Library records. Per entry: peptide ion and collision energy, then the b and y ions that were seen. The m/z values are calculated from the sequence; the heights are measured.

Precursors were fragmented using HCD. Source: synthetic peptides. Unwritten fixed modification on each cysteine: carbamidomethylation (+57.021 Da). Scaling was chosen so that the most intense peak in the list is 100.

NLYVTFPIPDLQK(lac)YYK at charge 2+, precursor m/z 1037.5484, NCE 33
147.11	6	y1
228.13	55	b2
310.18	7	y2
391.20	100	b3
473.24	9	y3
490.27	6	b4
563.79	4	y8^2
591.31	6	b5
673.36	27	y4
738.38	3	b6
801.41	13	y5
914.50	24	y6
1029.53	4	y7
1126.58	96	y8
1239.66	8	y9
1336.71	79	y10
1483.78	15	y11
1584.83	13	y12
1683.90	4	y13

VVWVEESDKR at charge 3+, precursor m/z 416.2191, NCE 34
175.12	100	y1
199.14	6	b2
303.21	53	y2
382.18	2	y6^2
385.22	3	b3
431.72	5	y7^2
505.27	11	y4
634.32	25	y5
763.36	53	y6
862.43	37	y7

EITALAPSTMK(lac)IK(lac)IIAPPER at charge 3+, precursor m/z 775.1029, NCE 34
175.12	22	y1
243.13	19	b2
249.64	3	y4^2
285.16	5	y5^2
344.18	10	b3
401.21	6	y3
415.22	22	b4
498.27	100	y4
528.30	5	b5
569.30	57	y5
599.34	3	b6
654.90	7	y10^2
682.39	44	y6
720.42	2	y11^2
770.94	7	y12^2
795.47	38	y7
814.46	7	y13^2
862.98	74	y14^2
898.50	37	y15^2
955.04	13	y16^2
990.56	10	y17^2
995.59	46	y8
1041.09	11	y18^2
1108.67	34	y9
1308.79	13	y10
1439.83	6	y11
1540.88	4	y12
1627.91	5	y13
1724.96	8	y14

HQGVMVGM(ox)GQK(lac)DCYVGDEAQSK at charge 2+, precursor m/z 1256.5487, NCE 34
147.11	44	y1
234.14	53	y2
266.12	100	b2
362.20	72	y3
422.21	57	b4
433.24	43	y4
553.26	62	b5
652.32	68	b6

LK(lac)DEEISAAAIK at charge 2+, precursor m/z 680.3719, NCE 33
147.11	20	y1
260.20	13	y2
314.21	32	b2
331.23	16	y3
402.27	15	y4
429.23	15	b3
473.31	10	y5
558.28	3	b4
560.34	27	y6
623.83	8	y11^2
673.42	24	y7
687.32	3	b5
802.47	17	y8
931.51	27	y9
1029.51	4	b9
1046.54	100	y10
1246.65	11	y11

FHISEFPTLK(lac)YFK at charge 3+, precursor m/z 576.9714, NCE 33
147.11	26	y1
285.13	100	b2
294.18	31	y2
329.18	5	y4^2
398.22	41	b3
457.24	37	y3
484.78	25	y7^2
485.25	6	b4
614.29	52	b5
657.36	53	y4
761.36	52	b6
770.44	48	y5
871.49	56	y6
968.55	35	y7